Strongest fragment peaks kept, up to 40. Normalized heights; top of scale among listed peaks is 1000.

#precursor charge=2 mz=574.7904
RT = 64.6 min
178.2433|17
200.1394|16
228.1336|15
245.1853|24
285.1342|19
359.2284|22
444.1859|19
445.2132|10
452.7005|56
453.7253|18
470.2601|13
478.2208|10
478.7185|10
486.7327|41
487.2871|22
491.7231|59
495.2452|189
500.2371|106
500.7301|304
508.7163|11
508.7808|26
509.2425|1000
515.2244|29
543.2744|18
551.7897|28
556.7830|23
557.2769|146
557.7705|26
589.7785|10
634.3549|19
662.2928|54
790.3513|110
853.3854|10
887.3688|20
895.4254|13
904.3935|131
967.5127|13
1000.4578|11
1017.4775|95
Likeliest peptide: FHTEFQNLL, 99%
Modified residues: none | Error: +0.0 ppm | Intensity explained: 75% | Backbone bonds with an ion: 6 of 8 | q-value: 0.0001 | Species: Homo sapiens | Order taken from the database: F1-H2, T3-E4
Fragment ions:
y2 245.1853
y3 359.2284
y4 487.2871
y5 634.3549
b2 285.1342
b4 515.2244
b5 662.2928
b6 790.3513
b7 904.3935
b7^2 452.7005
b8 1017.4775
b8^2 509.2425
y4-NH3 470.2601
b7-NH3 887.3688
b7-NH3^2 444.1859
b8-NH3 1000.4578
b8-H2O^2 500.2371
b8-NH3^2 500.7301
int. NL-CO 200.1394
int. NL 228.1336

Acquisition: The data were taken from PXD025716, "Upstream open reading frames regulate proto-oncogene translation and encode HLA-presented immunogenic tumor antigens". Source species: Homo sapiens. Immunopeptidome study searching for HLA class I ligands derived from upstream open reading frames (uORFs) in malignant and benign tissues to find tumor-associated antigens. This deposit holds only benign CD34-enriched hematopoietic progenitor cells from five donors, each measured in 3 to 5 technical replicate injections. Sample details: material: CD34-enriched hematopoietic progenitor cells from mobilized blood; clinical group: benign (no hematological malignancy); extract: HLA class I peptides (W6/32 immunoaffinity); method: nano-LC-MS/MS, Orbitrap Fusion Lumos, CID, positive. Enzyme field: none; sample not digested. Precursors were fragmented using CID.